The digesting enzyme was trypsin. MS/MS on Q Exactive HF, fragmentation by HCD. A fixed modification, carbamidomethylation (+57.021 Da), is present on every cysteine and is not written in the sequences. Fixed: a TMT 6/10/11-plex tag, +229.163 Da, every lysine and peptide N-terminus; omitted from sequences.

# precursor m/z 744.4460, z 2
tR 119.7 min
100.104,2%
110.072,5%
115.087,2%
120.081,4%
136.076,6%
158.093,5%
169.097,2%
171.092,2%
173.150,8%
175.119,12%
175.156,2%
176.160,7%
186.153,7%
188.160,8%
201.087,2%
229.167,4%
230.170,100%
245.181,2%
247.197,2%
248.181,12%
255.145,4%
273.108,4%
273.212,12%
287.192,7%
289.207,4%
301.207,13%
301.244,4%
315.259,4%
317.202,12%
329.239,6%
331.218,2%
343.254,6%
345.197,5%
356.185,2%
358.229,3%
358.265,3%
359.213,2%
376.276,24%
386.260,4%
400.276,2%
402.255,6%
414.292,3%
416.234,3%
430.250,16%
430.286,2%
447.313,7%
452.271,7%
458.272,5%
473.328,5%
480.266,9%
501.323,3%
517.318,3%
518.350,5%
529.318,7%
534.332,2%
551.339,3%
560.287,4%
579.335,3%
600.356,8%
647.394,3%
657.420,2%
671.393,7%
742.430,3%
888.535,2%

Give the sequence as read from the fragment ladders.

The 2+ precursor at m/z 744.4460 corresponds to a neutral mass of 1486.877 Da.

In the y series, reading runs from the C-terminus and begins at water plus a proton (19.018):
y1 376.276: +357.258 = K(+229.16)
y2 447.313: +71.037 = A
y3 518.350: +71.037 = A
y4 647.394: +129.044 = E
y ion 888.535: +241.141 = tentatively L/I + Q, order unknown
From the last y ion to the whole peptide (MH+): 599.35 = a gap that this step does not resolve

b series, N-terminal end first, starting from the mass of a proton (1.007):
b1 301.207: +300.200 = A with the terminal +229.16
b2 430.250: +129.043 = E
b3 529.318: +99.068 = V
b4 600.356: +71.038 = A
b5 671.393: +71.037 = A
b6 742.430: +71.037 = A

b 742.430 plus y 647.394 differs from the neutral mass plus two protons by 99.07 = V

This spectrum was matched to AEVAAAVEAAK, which has a computed mass of 1486.876 Da.

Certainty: very high
Peak annotations:
- y1, 376.276
- y2, 447.313
- y3, 518.350
- y4, 647.394
- y7, 888.535
- b1, 301.207
- b2, 430.250
- b3, 529.318
- b4, 600.356
- b5, 671.393
- b6, 742.430
- y1-H2O, 358.265
- y2-NH3, 430.286
- a1, 273.212
- a2, 402.255
- a3, 501.323
- intact tag, 230.170